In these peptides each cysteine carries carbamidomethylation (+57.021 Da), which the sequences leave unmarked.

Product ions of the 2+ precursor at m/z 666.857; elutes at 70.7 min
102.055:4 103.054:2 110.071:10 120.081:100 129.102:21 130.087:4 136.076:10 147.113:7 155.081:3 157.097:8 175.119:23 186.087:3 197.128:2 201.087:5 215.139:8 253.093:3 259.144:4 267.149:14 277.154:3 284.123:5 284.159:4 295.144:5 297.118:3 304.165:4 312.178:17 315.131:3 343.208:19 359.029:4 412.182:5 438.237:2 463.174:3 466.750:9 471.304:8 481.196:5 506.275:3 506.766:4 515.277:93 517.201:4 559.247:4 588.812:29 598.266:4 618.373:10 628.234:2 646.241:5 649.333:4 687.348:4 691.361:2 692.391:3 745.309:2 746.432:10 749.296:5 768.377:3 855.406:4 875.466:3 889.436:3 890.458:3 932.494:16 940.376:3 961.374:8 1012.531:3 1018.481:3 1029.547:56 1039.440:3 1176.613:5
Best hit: GVFPGEQFKPAR (99%)
Modifications: none; Formula: C62H93N17O16; Calculated mass: 1331.6986 Da; Explained intensity: 72%; Backbone bonds with an ion: 9 of 11; Protein's organism: Mus musculus
Labelled peaks:
102.055 4 imm(E)
103.054 2 ?
110.071 10 ?
120.081 100 imm(F)
129.102 21 a2
130.087 4 ?
136.076 10 ?
147.113 7 ?
155.081 3 int PG
157.097 8 b2
175.119 23 y1
186.087 3 ?
197.128 2 ?
201.087 5 ?
215.139 8 ?
253.093 3 ?
259.144 4 ?
267.149 14 ?
277.154 3 ?
284.123 5 int PGE
284.159 4 ?
295.144 5 ?
297.118 3 int GEQ-H2O
304.165 4 b3
312.178 17 ?
315.131 3 int GEQ
343.208 19 y3
359.029 4 ?
412.182 5 int PGEQ
438.237 2 y7^2
463.174 3 ?
466.750 9 y8^2
471.304 8 y4
481.196 5 ?
506.275 3 y9-H2O^2
506.766 4 y9-NH3^2
515.277 93 y9^2
517.201 4 ?
559.247 4 int PGEQF
588.812 29 y10^2
598.266 4 ?
618.373 10 y5
628.234 2 ?
646.241 5 ?
649.333 4 ?
687.348 4 int PGEQFK
691.361 2 ?
692.391 3 ?
745.309 2 ?
746.432 10 y6
749.296 5 ?
768.377 3 ?
855.406 4 ?
875.466 3 y7
889.436 3 ?
890.458 3 ?
932.494 16 y8
940.376 3 ?
961.374 8 ?
1012.531 3 ?
1018.481 3 ?
1029.547 56 y9
1039.440 3 ?
1176.613 5 y10

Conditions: Source species: Mus musculus. Recorded for this sample: genotype: wild type; material: heart; extract: integral membrane fraction (carbonate-extracted); time: adult. The proteins had been digested by trypsin.